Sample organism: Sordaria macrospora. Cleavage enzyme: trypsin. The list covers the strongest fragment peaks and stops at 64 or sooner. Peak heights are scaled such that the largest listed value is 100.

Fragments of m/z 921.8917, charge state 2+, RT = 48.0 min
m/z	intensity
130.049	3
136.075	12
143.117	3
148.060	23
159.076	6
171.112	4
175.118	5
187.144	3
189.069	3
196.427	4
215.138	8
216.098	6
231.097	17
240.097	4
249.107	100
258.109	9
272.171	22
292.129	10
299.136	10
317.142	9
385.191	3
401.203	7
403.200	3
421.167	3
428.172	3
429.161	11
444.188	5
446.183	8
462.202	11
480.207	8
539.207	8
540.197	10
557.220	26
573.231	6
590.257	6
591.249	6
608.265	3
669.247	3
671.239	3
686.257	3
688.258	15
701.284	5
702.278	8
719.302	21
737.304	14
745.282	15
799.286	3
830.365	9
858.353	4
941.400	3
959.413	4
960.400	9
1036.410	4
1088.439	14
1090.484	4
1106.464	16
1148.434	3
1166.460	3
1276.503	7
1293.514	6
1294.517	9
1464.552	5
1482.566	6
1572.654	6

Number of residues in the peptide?
17 residues long.

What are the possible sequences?
SAGTYQEPSDEQMGLTE, confident, 99%

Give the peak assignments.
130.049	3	y(1)-H2O
136.075	12	immonium Y
143.117	3	int GL-CO
148.060	23	y(1)
159.076	6	b(2)
171.112	4	int GL
175.118	5	?
187.144	3	int LT-CO
189.069	3	int MG
196.427	4	?
215.138	8	int LT
216.098	6	b(3)
231.097	17	y(2)-H2O
240.097	4	int QE-H2O
249.107	100	y(2)
258.109	9	int QE
272.171	22	?
292.129	10	int YQ
299.136	10	b(4)-H2O
317.142	9	b(4)
385.191	3	?
401.203	7	y(4)-H2O
403.200	3	int MGLT
421.167	3	int YQE
428.172	3	?
429.161	11	int EPSD
444.188	5	?
446.183	8	?
462.202	11	b(5)-H2O
480.207	8	b(5)
539.207	8	?
540.197	10	?
557.220	26	int PSDEQ
573.231	6	?
590.257	6	b(6)-H2O
591.249	6	b(6)-NH3
608.265	3	b(6)
669.247	3	?
671.239	3	?
686.257	3	?
688.258	15	int PSDEQM
701.284	5	?
702.278	8	?
719.302	21	b(7)-H2O
737.304	14	b(7)
745.282	15	?
799.286	3	?
830.365	9	?
858.353	4	?
941.400	3	?
959.413	4	?
960.400	9	?
1036.410	4	b(10)
1088.439	14	y(10)-H2O
1090.484	4	?
1106.464	16	y(10)
1148.434	3	b(11)-NH3
1166.460	3	?
1276.503	7	b(12)-NH3
1293.514	6	b(12)
1294.517	9	b(12) M+1
1464.552	5	b(14)-NH3
1482.566	6	?
1572.654	6	?

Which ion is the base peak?
At m/z 249.107: y(2), corresponding to the last 2 residues (TE), charge 1+.